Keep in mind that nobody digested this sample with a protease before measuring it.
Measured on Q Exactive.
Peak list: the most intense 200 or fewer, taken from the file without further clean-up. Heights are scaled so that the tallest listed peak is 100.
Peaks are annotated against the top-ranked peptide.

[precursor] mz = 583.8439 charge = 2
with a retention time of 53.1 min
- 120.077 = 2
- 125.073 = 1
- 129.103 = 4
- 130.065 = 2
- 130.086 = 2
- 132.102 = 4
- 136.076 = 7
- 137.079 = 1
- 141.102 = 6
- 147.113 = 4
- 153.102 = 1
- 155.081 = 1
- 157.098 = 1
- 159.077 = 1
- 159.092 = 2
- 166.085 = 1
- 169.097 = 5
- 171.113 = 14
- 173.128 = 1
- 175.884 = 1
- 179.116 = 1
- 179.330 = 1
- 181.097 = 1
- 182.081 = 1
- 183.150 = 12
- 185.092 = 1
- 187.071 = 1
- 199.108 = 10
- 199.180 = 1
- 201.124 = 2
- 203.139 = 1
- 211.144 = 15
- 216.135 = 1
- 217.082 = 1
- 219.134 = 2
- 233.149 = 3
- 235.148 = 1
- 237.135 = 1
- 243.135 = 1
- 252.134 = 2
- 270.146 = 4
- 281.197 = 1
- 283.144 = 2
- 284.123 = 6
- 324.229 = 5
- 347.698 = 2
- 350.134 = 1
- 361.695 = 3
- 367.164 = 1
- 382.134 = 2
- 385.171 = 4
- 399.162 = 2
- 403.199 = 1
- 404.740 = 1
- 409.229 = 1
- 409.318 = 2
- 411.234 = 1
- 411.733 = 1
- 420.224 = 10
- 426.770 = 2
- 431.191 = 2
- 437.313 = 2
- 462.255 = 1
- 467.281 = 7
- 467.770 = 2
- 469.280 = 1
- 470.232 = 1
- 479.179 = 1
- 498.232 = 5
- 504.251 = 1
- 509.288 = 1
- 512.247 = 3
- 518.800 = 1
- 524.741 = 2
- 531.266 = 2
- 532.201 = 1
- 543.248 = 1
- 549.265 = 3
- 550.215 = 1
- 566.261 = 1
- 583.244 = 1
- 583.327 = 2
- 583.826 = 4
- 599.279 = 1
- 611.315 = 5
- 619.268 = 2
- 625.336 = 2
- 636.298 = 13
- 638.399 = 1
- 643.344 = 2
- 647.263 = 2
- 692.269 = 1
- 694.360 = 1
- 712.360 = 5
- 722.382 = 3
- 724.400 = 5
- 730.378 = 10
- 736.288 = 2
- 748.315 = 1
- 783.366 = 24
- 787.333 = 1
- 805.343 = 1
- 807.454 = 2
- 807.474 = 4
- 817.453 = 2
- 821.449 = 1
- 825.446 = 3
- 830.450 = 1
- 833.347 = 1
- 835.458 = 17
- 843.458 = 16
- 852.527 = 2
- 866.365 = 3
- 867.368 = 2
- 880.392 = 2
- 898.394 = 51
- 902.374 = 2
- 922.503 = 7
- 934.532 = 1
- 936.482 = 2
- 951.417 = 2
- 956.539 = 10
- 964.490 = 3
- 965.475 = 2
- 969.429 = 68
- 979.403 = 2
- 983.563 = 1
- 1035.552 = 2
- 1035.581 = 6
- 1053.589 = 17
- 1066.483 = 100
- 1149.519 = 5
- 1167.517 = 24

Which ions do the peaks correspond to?
y1 +L = 132.102 | y2 +T = 233.149 | y4 +HV = 469.280 | y6 +SS = 643.344 | y7 +S = 730.378 | y8 +L = 843.458 | y9 +I = 956.539 | y10 +P = 1053.589 | b2 +LP = 211.144 | b3 +I = 324.229 | b4 +L = 437.313 | b8 = 835.458 | b9 +V = 934.532 | b9 2+ = 467.770 | b10 +T = 1035.581 | y6-H2O = 625.336 | y7-H2O = 712.360 | y8-H2O = 825.446 | b8-H2O = 817.453 | b8-H2O 2+ = 409.229 | b10-H2O 2+ = 509.288 | a2 = 183.150 | a4 = 409.318 | a8 = 807.474 | SSSH internal = 399.162

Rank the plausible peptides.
{"LPILSSSHVTL": "high"}

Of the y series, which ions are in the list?
y1, y2, y4, y6, y7, y8, y9 and y10.

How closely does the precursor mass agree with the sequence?
Calculated m/z 583.8426 implies an error of +2.2 ppm.